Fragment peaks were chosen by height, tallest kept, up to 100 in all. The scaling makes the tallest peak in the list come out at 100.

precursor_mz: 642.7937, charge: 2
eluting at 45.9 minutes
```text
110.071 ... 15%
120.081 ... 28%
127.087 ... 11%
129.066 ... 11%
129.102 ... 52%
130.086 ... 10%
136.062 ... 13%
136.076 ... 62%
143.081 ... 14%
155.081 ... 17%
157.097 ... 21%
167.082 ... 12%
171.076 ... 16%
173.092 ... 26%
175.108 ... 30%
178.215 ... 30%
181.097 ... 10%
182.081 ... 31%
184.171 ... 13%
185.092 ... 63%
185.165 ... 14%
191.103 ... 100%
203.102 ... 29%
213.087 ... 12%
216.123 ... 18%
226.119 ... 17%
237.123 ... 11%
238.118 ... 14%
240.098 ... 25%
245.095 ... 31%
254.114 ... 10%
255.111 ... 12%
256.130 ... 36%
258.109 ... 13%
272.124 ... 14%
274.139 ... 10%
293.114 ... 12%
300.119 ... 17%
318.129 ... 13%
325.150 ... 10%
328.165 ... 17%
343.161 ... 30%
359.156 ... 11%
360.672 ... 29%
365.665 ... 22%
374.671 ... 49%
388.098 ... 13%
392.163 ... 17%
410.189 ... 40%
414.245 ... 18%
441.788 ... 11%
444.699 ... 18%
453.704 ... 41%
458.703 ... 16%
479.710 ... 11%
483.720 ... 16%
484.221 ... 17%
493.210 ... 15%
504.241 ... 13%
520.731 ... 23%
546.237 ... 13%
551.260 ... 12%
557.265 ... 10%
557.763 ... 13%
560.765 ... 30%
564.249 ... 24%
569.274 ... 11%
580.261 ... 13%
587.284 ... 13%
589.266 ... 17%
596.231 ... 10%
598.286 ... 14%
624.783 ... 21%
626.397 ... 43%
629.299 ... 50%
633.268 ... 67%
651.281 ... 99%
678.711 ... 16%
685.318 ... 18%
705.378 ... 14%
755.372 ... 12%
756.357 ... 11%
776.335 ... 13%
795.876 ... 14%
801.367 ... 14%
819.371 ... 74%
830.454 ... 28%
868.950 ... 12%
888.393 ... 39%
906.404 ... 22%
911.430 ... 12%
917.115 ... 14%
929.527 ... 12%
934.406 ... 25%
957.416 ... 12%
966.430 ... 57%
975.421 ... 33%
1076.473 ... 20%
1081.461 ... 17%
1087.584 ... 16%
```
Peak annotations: 191.103 y2 +TA, 245.095 b2 +M[Oxidation]P, 392.163 b3 +F, 493.210 b4 +T, 564.249 b5 +A, 651.281 b6 +S, 819.371 b8 +PA, 906.404 b9 +S, 173.092 y2-H2O, 274.139 y3-H2O, 181.097 b2-CH4SO, 328.165 b3-CH4SO, 546.237 b5-H2O, 587.284 b6-CH4SO, 633.268 b6-H2O, 755.372 b8-CH4SO, 801.367 b8-H2O, 888.393 b9-H2O, 975.421 b10-H2O, 1076.473 b11-H2O, 238.118 int. ASP-H2O, 256.130 int. ASP, 343.161 int. SPAS, 120.081 immonium F
Interpretation: M[Oxidation]PFTASPASSTTA
Confidence: 99%
Alternative assignments: none in contention
Elemental formula: C54H85N13O21S; Calculated mass: 1283.5704 Da; Share of listed intensity explained: 33%; Backbone bonds with an ion: 8 of 12; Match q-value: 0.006; Protein match: PDZ and LIM domain protein 1 (PDLIM1, O00151); Residues: 125-137; Observed mass: 1283.573 Da

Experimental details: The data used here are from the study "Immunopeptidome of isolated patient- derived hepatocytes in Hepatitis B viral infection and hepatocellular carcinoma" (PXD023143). The sample was sourced from Homo sapiens. Sample details: extract: HLA-I bound peptides (immunoprecipitation). No enzymatic digestion preceded the measurement of these peptides. Note that the data were acquired on Orbitrap Fusion Lumos with HCD fragmentation.